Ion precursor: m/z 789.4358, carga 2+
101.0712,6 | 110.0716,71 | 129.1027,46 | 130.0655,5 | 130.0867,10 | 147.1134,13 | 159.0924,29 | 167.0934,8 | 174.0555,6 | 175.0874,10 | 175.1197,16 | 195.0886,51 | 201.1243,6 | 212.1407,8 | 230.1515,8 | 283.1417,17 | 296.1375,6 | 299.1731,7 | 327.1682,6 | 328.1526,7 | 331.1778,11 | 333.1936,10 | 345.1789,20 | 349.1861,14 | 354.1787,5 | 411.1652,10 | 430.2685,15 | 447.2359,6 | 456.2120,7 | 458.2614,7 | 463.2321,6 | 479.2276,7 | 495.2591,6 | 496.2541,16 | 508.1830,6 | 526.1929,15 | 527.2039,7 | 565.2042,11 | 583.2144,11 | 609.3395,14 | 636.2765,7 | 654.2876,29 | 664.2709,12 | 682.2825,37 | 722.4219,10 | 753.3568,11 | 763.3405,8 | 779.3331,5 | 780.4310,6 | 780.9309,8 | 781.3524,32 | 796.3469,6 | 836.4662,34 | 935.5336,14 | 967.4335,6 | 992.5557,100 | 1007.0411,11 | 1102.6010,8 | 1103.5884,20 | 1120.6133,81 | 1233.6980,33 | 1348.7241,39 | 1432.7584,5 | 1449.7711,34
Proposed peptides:
  KTDIQGVNLLFSSR, 99%
Formula: C69H116N20O22; Explained intensity: 50%; Bond coverage: 12 of 13; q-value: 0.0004; Protein match: Complement C4-B-like (LOC113927201, A0A6J2DQU4); Position in protein: 124-137; Taxon: Zalophus californianus; Precursor neutral mass: 1576.857 Da
Assignments: 992.5557: y9, 1120.6133: y10, 1348.7241: y12, 1449.7711: y13, 836.4662: y7, 1233.6980: y11, 1103.5884: y10-NH3, 345.1789: b3, 175.1197: y1, 496.2541: y4, 430.2685: a4, 349.1861: y3, 609.3395: y5, 935.5336: y8, 331.1778: y3-H2O, 722.4219: y6, 1102.6010: y10-H2O, 780.9309: precursor-NH3++, 212.1407: b2-H2O, 230.1515: b2, 458.2614: b4, 299.1731: internal IQG, 328.1526: b3-NH3, 479.2276: y4-NH3, 101.0712: imm. Q, 327.1682: b3-H2O, 780.4310: precursor-H2O++, 1432.7584: y13-NH3

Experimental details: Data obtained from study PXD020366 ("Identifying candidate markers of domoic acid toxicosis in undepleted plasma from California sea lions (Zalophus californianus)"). Sampled organism(s): Zalophus californianus. Conditions of this sample: material: plasma, undepleted. The enzyme used for digestion was trypsin. The instrument in this experiment was Orbitrap Fusion Lumos.